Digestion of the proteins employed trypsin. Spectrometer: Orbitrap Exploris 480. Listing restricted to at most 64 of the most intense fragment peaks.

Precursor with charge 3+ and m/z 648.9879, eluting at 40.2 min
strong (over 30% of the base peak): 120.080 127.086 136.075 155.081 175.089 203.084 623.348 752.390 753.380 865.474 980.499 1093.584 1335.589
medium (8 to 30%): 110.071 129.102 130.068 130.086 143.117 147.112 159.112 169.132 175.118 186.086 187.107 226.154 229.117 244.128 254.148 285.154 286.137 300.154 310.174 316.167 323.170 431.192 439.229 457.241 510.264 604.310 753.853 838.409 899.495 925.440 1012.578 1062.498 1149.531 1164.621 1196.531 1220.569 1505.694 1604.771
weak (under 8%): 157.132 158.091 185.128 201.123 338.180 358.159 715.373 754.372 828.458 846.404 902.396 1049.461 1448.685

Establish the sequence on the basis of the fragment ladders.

Precursor record: m/z 648.9879 | charge 3+ | neutral mass 1943.942 Da.

Stepping through the y ions from the C-terminus, beginning from water plus a proton (19.018):
y1 147.112: +128.094 = K
y2 310.174: +163.062 = Y
y3 457.241: +147.067 = F
y4 604.310: +147.069 = F
y6 838.409: +234.099 = a gap consistent with A + Y, or F + S, or H + P
y7 925.440: +87.031 = S
y8 1062.498: +137.058 = H
y9 1149.531: +87.033 = S
y10 1220.569: +71.038 = A
y11 1335.589: +115.020 = D
y12 1448.685: +113.096 = L/I
y13 1505.694: +57.009 = G
y14 1604.771: +99.077 = V
Remainder from the last y ion to MH+: 340.18 = a stretch that the mass alone does not identify

Take a proton (1.007) as the start and read the b series from the N-terminus:
b2 155.081: +154.074 = a gap consistent with G + P
b3 254.148: +99.067 = V

From b 254.148, y 1604.771 and the neutral mass: 87.04 = S

The steps fix <gap 154.074>VSVGLDASHS<gap 234.099>FFYK, where a mass stands for residues that they leave open. Mass does not tell L from I, so L stands for either.

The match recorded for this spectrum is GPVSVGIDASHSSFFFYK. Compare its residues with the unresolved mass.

- GP: calculated 154.074, observed 154.074
- SF: calculated 234.100, observed 234.099
The peptide's calculated mass is 1943.942 Da.

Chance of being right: 99%
Peak assignments: 147.112 y1 | 310.174 y2 | 457.241 y3 | 604.310 y4 | 838.409 y6 | 925.440 y7 | 1062.498 y8 | 1149.531 y9 | 1220.569 y10 | 1335.589 y11 | 1448.685 y12 | 1505.694 y13 | 1604.771 y14 | 846.404 y15 2+ | 155.081 b2 | 254.148 b3 | 129.102 y1-H2O | 130.086 y1-NH3 | 323.170 b4-H2O | 127.086 a2 | 226.154 a3 | 244.128 internal SVG | 286.137 internal GID | 300.154 internal IDA | 110.071 immonium H | 120.080 immonium F | 136.075 immonium Y
Another precursor seems to contribute: MALDIEIATYR, 2+, precursor 648.34. Ions: 175.118 y1 | 203.084 b2 | 316.167 b3 | 338.180 y2 | 431.192 b4 | 439.229 y3 | 510.264 y4 | 623.348 y5 | 752.390 y6 | 865.474 y7 | 980.499 y8 | 1093.584 y9 | 1164.621 y10